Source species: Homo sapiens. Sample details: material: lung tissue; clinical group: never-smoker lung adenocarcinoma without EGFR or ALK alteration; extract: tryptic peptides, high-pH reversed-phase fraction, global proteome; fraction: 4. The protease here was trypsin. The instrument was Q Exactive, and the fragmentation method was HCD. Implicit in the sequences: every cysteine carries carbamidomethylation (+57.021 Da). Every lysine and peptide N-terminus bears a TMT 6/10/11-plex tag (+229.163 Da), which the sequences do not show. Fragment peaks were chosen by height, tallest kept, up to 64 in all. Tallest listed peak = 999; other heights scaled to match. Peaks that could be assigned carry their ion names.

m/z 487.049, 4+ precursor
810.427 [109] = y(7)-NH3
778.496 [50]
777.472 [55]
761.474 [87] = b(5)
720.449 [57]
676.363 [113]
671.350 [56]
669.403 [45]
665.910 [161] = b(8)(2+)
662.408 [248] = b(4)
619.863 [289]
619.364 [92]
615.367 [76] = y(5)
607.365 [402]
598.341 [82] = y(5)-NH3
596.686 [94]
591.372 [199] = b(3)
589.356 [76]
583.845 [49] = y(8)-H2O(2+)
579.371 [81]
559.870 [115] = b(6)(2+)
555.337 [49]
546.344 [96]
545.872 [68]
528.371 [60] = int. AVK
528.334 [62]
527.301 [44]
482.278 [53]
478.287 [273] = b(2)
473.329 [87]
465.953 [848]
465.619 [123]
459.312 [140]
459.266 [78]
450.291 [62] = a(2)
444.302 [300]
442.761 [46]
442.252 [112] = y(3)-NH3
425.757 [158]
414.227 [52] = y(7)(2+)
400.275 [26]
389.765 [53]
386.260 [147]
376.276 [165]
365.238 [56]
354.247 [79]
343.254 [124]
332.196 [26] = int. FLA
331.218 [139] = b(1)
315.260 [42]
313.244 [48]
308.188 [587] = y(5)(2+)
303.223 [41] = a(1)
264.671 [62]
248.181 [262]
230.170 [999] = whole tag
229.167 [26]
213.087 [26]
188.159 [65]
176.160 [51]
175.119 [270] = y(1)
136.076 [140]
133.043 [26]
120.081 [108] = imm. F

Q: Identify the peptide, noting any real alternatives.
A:
* TFLAVKPDGVQRR - 99%

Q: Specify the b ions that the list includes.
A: b1, b2, b3, b4, b5, b6 and b8.

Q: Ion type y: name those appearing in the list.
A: y1, y5 and y7.